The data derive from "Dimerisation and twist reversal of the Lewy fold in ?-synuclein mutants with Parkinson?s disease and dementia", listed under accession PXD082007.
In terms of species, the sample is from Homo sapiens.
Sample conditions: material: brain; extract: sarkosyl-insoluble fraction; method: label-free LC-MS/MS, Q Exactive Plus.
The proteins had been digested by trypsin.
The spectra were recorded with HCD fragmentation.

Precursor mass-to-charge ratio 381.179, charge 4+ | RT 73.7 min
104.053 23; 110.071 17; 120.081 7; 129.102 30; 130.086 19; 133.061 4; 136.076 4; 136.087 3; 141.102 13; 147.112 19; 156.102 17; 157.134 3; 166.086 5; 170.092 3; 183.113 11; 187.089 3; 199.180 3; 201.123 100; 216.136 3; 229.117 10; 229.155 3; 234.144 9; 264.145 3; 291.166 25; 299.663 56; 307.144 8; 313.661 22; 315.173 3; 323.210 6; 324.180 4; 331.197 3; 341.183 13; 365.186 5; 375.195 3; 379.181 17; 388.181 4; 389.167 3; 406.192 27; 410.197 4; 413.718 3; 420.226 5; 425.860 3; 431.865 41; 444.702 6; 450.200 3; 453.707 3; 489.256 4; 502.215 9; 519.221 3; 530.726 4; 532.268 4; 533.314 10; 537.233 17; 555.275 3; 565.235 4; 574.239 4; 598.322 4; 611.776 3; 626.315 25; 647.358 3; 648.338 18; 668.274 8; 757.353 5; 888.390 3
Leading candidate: DIANRFHMMN(+0.98)GSK, 99%
PTMs: deamidation on N10; Theoretical neutral mass: 1520.6864 Da; From protein: Isoleucine--tRNA ligase, mitochondrial (IARS2, Q9NSE4); Position in protein: 134-146; Taxon: Homo sapiens; Measured neutral mass: 1520.687 Da; Residues whose order the peaks leave open: D1-I2, N4-H7
Annotation: M immonium = 104.053 | H immonium = 110.071 | F immonium = 120.081 | y1-H2O = 129.102 | y1-NH3 = 130.086 | y1 = 147.112 | a2 = 201.123 | y2-H2O = 216.136 | b2 = 229.117 | y2 = 234.144 | y3 = 291.166 | y4-H2O = 388.181 | y4-NH3 = 389.167 | y4 = 406.192 | y11+++ = 431.865 | ANRF internal = 489.256 | y5-H2O = 519.221 | y5 = 537.233 | NRFH internal = 555.275 | y10++ = 611.776 | y6 = 668.274